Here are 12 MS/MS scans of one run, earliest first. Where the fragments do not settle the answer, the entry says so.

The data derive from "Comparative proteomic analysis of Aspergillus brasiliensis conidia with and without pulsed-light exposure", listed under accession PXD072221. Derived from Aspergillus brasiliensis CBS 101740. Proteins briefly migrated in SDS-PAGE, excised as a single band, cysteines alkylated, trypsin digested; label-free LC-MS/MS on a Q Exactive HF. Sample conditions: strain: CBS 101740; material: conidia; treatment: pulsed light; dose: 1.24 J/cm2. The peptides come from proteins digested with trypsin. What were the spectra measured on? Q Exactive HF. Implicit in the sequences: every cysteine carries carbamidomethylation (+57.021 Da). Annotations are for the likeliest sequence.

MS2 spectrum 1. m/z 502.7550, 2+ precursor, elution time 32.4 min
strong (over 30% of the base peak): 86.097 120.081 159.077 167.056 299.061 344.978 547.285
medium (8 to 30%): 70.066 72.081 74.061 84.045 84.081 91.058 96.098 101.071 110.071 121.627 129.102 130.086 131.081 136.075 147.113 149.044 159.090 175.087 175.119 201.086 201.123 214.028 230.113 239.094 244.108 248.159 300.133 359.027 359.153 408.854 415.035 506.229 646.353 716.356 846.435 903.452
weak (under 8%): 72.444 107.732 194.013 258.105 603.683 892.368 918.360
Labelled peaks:
y1+ +K 147.113
y2+ +T 248.159
y4+ +PW[+15.9949] 547.285
y5+ +V 646.353
y7+ +AE 846.435
y8+ +G 903.452
b2+ +TG 159.077
b3+ +A 230.113
b4+ +E 359.153
y1-H2O+ 129.102
y1-NH3+ 130.086
a1+ 74.061
a2+ 131.081
internal-GAE 258.105
P immonium 70.066
V immonium 72.081
E-H2O immonium 84.045
K-NH3 immonium 84.081
W immonium 159.090
Top candidate: TGAEVPW[+15.9949]TK (confidence 70%) or TGAEVP[+15.9949]WTK (confidence 5%) or none of these (confidence 25%)
Localization is not certain.

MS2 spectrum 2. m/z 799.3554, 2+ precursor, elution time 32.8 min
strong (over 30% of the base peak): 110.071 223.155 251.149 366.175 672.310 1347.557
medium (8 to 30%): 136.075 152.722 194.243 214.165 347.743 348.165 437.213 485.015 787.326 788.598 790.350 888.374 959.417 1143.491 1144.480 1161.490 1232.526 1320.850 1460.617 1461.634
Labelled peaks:
y5+ 672.310
y6+ +D 787.326
y7+ +T 888.374
y8+ +A 959.417
y9+ +W[+15.9949] 1161.490
y10+ +A 1232.526
y11+ +D 1347.557
b2+ +HL 251.149
b3+ +D 366.175
b4+ +A 437.213
y9-H2O+ 1143.491
b3-H2O+ 348.165
a2+ 223.155
parent-H2O++ 790.350
H immonium 110.071
Y immonium 136.075
Top candidate: HLDAW[+15.9949]ATDYNGYR (confidence 90%)

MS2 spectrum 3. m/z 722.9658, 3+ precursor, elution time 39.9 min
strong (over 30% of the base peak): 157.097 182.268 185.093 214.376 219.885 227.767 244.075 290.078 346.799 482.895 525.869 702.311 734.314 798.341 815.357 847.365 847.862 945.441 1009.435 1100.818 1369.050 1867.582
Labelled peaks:
y8+ 1009.435
y13++ 734.314
y15++ +PE 847.365
b2+ +EC 290.078
y8-CH4SO+ 945.441
y15++ isotope 847.862
Top candidate: ECPSPECGAGIFM[+15.9949]AAM[+15.9949]HNR (confidence 40%) or none of these (confidence 60%)

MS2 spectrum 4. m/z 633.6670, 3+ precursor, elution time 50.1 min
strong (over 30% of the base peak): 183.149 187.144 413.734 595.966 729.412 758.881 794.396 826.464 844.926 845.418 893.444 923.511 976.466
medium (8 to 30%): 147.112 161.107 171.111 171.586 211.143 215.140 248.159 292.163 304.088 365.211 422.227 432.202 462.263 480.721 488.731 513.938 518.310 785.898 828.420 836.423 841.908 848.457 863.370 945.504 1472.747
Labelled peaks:
y1+ +K 147.112
y2+ +T 248.159
y4+ +SS 422.227
y7+ +PPL 729.412
y7++ 365.211
y8+ +P 826.464
y8++ 413.734
y9+ +P 923.511
y9++ 462.263
y14++ 758.881
y15++ +A 794.396
y16++ +T 844.926
y17++ +P 893.444
y17+++ 595.966
b2+ +LP 211.143
b9+ 976.466
y15-NH3++ 785.898
y16-NH3++ 836.423
a2+ 183.149
internal-PPP 292.163
Top candidate: LPTASQIENPPPPLSSTK with a sodium ion in place of a proton (+21.982 Da); the site is not settled (confidence 90%)

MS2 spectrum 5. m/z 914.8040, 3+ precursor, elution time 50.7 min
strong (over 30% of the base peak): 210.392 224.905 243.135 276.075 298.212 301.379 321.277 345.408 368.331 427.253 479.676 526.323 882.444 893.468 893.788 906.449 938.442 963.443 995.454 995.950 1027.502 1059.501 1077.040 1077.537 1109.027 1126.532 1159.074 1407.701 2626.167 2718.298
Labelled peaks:
y17++ 995.454
y18++ +K 1059.501
y19++ +V 1109.027
b3+ +ALL 298.212
b4+ +E 427.253
b5+ +V 526.323
y18-CH4SO++ 1027.502
y19-CH4SO++ 1077.040
parent-CH4SO+++ 893.468
y17++ isotope 995.950
y19-CH4SO++ isotope 1077.537
Top candidate: ALLEVVKDAATGQPVDDRHYIM[+15.9949]ER (confidence 40%) or none of these (confidence 60%)

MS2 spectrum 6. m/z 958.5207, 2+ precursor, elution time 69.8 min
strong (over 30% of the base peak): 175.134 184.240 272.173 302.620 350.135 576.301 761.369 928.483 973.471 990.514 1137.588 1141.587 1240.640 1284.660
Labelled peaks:
y9+ 928.483
y11+ +NV 1141.587
b3+ +YAD 350.135
b5+ +IL 576.301
Top candidate: YADILVVNVSSPNTPGLR at M+1 (confidence 90%)

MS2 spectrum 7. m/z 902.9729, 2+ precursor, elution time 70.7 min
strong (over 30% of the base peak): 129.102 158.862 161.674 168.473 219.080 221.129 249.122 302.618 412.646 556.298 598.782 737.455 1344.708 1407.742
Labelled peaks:
y7+ 737.455
y12+ 1344.708
b2+ +AM[+15.9949] 219.080
y1-H2O+ 129.102
Top candidate: AM[+15.9949]IGAPFAEYPPVSIPK at M+1 (confidence 60%) or none of these (confidence 40%)

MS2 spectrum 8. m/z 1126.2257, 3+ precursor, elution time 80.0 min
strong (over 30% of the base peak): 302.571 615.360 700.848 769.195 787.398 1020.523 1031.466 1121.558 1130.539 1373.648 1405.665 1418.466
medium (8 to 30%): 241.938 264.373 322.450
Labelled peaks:
y6+ 615.360
y8+ +GD 787.398
y10+ +ED 1031.466
y11+ +V 1130.539
y13+ +GW 1373.648
Top candidate: KDLTRPFQEGIDLMVNGSGWVEDGDGNIVGR at M+2 (confidence 50%) or KDLTRPFQEGIDLMVN[+0.9840]GSGWVEDGDGNIVGR at M+1 (confidence 5%) or none of these (confidence 45%)
A deamidated peptide is hard to tell from a heavier isotope of the unmodified one.

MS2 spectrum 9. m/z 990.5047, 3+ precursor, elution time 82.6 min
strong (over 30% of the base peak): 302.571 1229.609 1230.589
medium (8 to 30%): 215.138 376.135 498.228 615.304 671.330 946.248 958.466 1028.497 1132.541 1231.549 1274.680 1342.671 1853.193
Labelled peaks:
y10+ 1132.541
y11+ +P 1229.609
y11++ 615.304
y12+ +I 1342.671
b11+ 1028.497
internal-TL 215.138
Top candidate: NPSSSAATQLAQQGATLIPGDLDDLESLR at M+1 (confidence 60%) or none of these (confidence 40%)

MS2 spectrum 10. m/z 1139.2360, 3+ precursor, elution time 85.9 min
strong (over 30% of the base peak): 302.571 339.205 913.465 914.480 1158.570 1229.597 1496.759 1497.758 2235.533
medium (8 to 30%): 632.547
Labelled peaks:
y8+ 913.465
y11+ +SSA 1158.570
y12+ +A 1229.597
y15+ +PAV 1496.759
internal-APAV 339.205
y15+ isotope 1497.758
Top candidate: GLDYYTGVIYEVVTEGSAPAVASSAPEAQNVQK at M+2 (confidence 60%) or none of these (confidence 40%)

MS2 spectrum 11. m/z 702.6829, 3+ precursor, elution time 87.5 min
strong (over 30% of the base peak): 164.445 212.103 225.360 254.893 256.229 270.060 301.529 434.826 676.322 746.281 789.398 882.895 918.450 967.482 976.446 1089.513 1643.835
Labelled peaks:
y7+ 676.322
y8+ +L 789.398
y9+ +E 918.450
y18++ 967.482
b9+ 976.446
b10+ +L 1089.513
b3-H2O+ 212.103
Top candidate: ATGLEFFSTLVELGTNGAEK with a sodium ion in place of a proton (+21.982 Da); the site is not settled (confidence 40%) or none of these (confidence 60%)

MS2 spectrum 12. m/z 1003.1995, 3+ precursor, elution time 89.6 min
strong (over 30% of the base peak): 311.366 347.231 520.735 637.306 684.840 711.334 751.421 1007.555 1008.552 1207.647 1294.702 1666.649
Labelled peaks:
y3+ +SLK 347.231
y6+ +LYQ 751.421
y9+ +GQA 1007.555
y11+ +TV 1207.647
y12+ +S 1294.702
y9+ isotope 1008.552
Top candidate: IPDNLSFQDAATLGVGISTVGQALYQSLK at M+1 (confidence 60%) or none of these (confidence 40%)